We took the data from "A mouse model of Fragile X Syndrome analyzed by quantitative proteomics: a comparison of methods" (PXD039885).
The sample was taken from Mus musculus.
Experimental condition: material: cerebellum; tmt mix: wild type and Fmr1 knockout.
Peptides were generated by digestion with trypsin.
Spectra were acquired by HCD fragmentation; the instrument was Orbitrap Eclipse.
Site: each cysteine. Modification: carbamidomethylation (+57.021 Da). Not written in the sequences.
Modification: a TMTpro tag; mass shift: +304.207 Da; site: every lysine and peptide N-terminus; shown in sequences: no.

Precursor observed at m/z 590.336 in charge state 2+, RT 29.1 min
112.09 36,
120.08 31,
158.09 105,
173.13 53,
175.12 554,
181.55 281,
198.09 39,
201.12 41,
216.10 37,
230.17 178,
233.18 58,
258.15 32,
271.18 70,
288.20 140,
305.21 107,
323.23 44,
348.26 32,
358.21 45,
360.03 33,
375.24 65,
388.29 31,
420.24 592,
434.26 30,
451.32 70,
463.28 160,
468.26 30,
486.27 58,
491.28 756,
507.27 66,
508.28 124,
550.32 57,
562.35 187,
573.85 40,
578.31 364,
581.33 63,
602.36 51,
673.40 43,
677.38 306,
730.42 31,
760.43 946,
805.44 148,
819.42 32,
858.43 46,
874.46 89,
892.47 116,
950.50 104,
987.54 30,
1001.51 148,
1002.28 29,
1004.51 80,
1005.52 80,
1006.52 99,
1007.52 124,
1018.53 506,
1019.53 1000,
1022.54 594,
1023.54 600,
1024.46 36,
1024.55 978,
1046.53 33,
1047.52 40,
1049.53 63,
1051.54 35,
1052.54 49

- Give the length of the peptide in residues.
  8 residues.

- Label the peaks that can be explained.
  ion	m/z
y1 +R	175.12
y2 +L	288.20
y3 +S	375.24
y5 +VQ	602.36
y6 +A	673.40
y7 +S	760.43
b1 +D	420.24
b2 +S	507.27
b3 +A	578.31
b4 +V	677.38
b5 +Q	805.44
b6 +S	892.47
y1-NH3	158.09
y2-NH3	271.18
y3-NH3	358.21
y4-NH3	486.27
b6-H2O	874.46
b7-H2O	987.54
a3	550.32
prec-H2O++	581.33
SAV internal	258.15
Imm-R-NH3	112.09
whole tag	305.21

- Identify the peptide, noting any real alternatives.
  {"DSAVQSLR": 0.99}

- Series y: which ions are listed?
  y1, y2, y3, y5, y6 and y7.

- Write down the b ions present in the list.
  b1, b2, b3, b4, b5 and b6.

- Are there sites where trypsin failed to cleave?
  Missed sites: 0.

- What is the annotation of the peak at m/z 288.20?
  The m/z 288.20 peak is y2, meaning the last 2 residues (LR), charge 1+.